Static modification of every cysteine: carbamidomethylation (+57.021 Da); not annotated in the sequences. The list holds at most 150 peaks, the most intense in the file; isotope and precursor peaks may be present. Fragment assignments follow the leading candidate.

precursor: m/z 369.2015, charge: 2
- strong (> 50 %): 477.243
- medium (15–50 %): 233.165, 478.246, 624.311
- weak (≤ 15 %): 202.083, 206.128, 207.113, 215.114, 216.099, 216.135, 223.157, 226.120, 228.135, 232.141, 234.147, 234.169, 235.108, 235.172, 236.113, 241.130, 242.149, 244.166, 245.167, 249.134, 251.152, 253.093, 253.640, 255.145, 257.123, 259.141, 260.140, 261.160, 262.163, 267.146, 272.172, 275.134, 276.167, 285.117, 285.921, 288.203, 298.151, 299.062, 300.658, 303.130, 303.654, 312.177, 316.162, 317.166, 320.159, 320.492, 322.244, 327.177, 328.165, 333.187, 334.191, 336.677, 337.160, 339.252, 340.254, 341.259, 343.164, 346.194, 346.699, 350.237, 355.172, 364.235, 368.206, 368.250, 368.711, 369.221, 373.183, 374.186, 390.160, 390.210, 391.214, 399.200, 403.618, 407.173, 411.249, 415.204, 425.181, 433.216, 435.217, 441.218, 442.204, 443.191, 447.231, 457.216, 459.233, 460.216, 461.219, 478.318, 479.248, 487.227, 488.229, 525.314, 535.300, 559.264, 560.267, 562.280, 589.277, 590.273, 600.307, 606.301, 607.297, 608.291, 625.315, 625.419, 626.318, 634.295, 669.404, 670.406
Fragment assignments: int SGG 202.083; int FS-CO 207.113; int GGT 216.099; a2 233.165; a2 M+1 234.169; int FS 235.108; a2 M+2 235.172; int FS M+1 236.113; y2-NH3 259.141; b2 261.160; b2 M+1 262.163; y2 276.167; int SGGT 303.130; y6-H2O²⁺ 303.654; y3-NH3 316.162; y3-NH3 M+1 317.166; y3 333.187; y3 M+1 334.191; y4-NH3 373.183; y4-NH3 M+1 374.186; y4 390.210; y4 M+1 391.214; y5-H2O 459.233; y5-NH3 460.216; y5-NH3 M+1 461.219; y5 477.243; y5 M+1 478.246; y5 M+2 479.248; y6-H2O 606.301; y6 624.311; y6 M+1 625.315; y6 M+2 626.318
Best candidate: LFSGGTR - very strong
Modified residues: none | Chemical formula: C32H52N10O10 | Calculated mass: 736.3868 Da | Precursor error: +2.2 ppm | Intensity explained: 79% | Stretches of unproven order: T6-R7

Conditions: The sample was taken from Galleria mellonella. Sample details: material: saliva; time: larva; medium: beeswax. The proteins had been digested by trypsin. The instrument was Q Exactive HF.